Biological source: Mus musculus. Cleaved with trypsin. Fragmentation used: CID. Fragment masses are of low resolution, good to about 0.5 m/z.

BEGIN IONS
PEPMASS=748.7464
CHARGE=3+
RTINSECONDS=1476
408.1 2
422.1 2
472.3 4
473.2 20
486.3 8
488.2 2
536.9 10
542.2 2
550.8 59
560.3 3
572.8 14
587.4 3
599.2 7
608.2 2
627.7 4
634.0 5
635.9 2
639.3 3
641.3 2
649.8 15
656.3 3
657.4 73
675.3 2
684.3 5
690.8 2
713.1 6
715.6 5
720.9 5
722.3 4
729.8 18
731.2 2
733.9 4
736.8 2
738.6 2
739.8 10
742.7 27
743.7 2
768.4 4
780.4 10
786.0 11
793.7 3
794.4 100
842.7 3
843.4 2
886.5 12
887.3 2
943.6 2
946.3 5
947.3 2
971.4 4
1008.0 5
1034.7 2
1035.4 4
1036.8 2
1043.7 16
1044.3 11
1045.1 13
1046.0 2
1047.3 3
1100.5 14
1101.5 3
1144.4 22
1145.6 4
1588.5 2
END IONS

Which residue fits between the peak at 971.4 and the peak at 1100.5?
A difference of 129.1 is observed; it matches glutamate (E), residue mass 129.0.

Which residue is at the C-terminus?
Lysine (K)

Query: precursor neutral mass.
2243.217 Da. Working: subtract the proton mass 1.00728 from the m/z, then multiply by 3.

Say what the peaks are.
- 473.2: y2
- 486.3: b4++
- 550.8: b5++
- 560.3: y3
- 572.8: y8++
- 587.4: b1
- 599.2: b6++
- 639.3: y4-H2O
- 649.8: b7++
- 657.4: y4
- 720.9: b8-H2O++
- 729.8: b8++
- 742.7: p-H2O+++
- 768.4: y5-H2O
- 794.4: b9++
- 843.4: b3
- 886.5: b11++
- 946.3: y6
- 947.3: y6 M+1
- 971.4: b4
- 1047.3: y7
- 1100.5: b5
- 1101.5: b5 M+1
- 1144.4: y8
- 1145.6: y8 M+1

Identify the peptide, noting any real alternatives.
(+229.16)-K(+229.16)QQQEPTC(+57.02)EPSPK(+229.16)
Probability: 99%

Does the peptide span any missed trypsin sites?
Number missed: 1, directly after K1.